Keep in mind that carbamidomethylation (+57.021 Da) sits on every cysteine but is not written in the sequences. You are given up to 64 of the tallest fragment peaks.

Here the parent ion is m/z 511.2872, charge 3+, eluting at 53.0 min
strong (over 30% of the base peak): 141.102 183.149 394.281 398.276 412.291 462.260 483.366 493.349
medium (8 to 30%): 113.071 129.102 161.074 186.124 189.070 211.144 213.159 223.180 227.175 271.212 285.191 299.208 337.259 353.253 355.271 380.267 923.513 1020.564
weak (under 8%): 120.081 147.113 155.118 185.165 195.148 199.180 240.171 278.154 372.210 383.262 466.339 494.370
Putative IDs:
1) GMIPLPPAVHIQMK (90%)
Modifications: none; Bonds covered: 5 of 13; Source protein: Phosphate-binding protein (CCNA_01583, A0A0H3C9T4); Protein positions: 319-332; Taxon: Caulobacter vibrioides; Observed mass: 1530.840 Da; Residues the ladder does not order: G1-M2, I3-L5, P7-Q12
Marked peaks: y1-18 at 129.10; y1 at 147.11; a2 at 161.07; b2 at 189.07; y2 at 278.15; y8^2+ at 462.26; y8 at 923.51; y9 at 1020.56

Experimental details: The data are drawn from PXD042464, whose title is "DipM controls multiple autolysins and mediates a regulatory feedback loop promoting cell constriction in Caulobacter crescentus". The sample under study is from Caulobacter vibrioides. Sample conditions: strain: NA1000 derivative; material: cells; extract: anti-FLAG co-immunoprecipitation after formaldehyde crosslinking. Peptides were generated by digestion with trypsin. Peptides were fragmented with HCD and the spectra were recorded on Q Exactive Plus.